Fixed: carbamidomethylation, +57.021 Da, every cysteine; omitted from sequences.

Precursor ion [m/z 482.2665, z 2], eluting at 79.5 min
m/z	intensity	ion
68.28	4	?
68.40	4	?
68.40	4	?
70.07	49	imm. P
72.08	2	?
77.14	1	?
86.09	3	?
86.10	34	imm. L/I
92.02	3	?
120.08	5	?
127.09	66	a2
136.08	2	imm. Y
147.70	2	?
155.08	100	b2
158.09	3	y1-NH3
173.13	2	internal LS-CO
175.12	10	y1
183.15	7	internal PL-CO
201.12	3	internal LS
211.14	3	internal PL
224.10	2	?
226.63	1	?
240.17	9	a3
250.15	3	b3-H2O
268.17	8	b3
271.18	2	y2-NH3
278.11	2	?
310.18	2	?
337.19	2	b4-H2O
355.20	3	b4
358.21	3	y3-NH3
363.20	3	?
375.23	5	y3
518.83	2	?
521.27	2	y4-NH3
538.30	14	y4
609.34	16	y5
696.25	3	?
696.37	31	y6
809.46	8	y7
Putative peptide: GPLSAYSLR (prob. 99%)
Precursor mass error: -0.1 ppm | From protein: Uncharacterized protein (CHLRE_06g254600v5, A0A2K3DM91) | Species: Chlamydomonas reinhardtii | Neutral mass: 962.518 Da | Order taken from the database: G1-P2, S7-L8

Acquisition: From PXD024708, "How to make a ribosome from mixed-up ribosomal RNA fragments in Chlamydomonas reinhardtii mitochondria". Species sampled: Chlamydomonas reinhardtii. Digest: trypsin. What were the spectra measured on? Q Exactive.